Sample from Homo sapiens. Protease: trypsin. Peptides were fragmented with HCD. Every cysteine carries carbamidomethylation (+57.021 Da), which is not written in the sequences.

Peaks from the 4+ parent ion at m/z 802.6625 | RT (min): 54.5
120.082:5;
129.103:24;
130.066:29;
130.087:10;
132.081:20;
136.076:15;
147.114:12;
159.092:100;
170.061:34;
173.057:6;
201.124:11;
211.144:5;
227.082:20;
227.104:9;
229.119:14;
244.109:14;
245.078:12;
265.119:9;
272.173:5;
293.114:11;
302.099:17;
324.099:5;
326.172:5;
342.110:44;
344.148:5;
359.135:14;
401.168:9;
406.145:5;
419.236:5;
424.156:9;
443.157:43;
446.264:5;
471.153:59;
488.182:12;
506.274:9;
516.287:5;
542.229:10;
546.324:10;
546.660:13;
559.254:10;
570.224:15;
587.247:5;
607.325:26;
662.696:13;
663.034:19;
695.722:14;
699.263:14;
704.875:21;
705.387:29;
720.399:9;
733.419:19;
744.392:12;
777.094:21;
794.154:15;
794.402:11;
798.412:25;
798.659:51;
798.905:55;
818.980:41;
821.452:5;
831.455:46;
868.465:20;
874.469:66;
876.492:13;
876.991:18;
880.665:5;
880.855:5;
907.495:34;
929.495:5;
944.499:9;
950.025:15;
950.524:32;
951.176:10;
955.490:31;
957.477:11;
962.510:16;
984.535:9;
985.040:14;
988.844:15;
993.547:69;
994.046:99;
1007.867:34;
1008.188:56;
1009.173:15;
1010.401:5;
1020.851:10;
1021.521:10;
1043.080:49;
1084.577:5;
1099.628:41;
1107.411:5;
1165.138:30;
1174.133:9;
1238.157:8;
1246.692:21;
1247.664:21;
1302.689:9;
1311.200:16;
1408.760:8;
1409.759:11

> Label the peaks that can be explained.
147.114 [y1 +K] | 818.980 [y14²⁺] | 546.324 [y14³⁺] | 876.492 [y15²⁺ +D] | 950.025 [y16²⁺ +F] | 993.547 [y17²⁺ +S] | 662.696 [y17³⁺] | 1043.080 [y18²⁺ +V] | 695.722 [y18³⁺] | 1099.628 [y19²⁺ +L] | 733.419 [y19³⁺] | 1165.138 [y20²⁺ +M] | 777.094 [y20³⁺] | 1246.692 [y21²⁺ +Y] | 831.455 [y21³⁺] | 1311.200 [y22²⁺ +E] | 874.469 [y22³⁺] | 907.495 [y23³⁺ +V] | 950.524 [y24³⁺ +E] | 988.844 [y25³⁺ +D] | 1007.867 [y26³⁺ +G] | 244.109 [b2 +WG] | 359.135 [b3 +D] | 488.182 [b4 +E] | 587.247 [b5 +V] | 1010.401 [b8 +EYM] | 129.103 [y1-H2O] | 130.087 [y1-NH3] | 130.066 [y2-NH3²⁺] | 984.535 [y17-H2O²⁺] | 985.040 [y17-NH3²⁺] | 1238.157 [y21-NH3²⁺] | 1302.689 [y22-NH3²⁺] | 559.254 [a5] | 798.412 [p-NH3⁴⁺] | 173.057 [internal-GD] | 201.124 [internal-LS] | 229.119 [internal-EV] | 245.078 [internal-DE] | 265.119 [internal-EY-CO] | 293.114 [internal-EY] | 302.099 [internal-GDE] | 344.148 [internal-DEV] | 401.168 [internal-GDEV] | 406.145 [internal-EYM-H2O] | 424.156 [internal-EYM] | 120.082 [F immonium] | 136.076 [Y immonium] | 159.092 [W immonium] | 546.660 [y14³⁺ isotope] | 663.034 [y17³⁺ isotope] | 798.659 [p-NH3⁴⁺ isotope] | 798.905 [p-NH3⁴⁺ 2nd isotope] | 876.991 [y15²⁺ isotope] | 994.046 [y17²⁺ isotope]

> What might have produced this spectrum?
{"WGDEVEYMLVSFDHENKKVRLVLSGEK": "99%"}

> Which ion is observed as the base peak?
m/z 159.092 represents W immonium, namely the immonium ion of tryptophan.

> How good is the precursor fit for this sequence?
The deviation from the calculated m/z of 802.6590 is +4.3 ppm.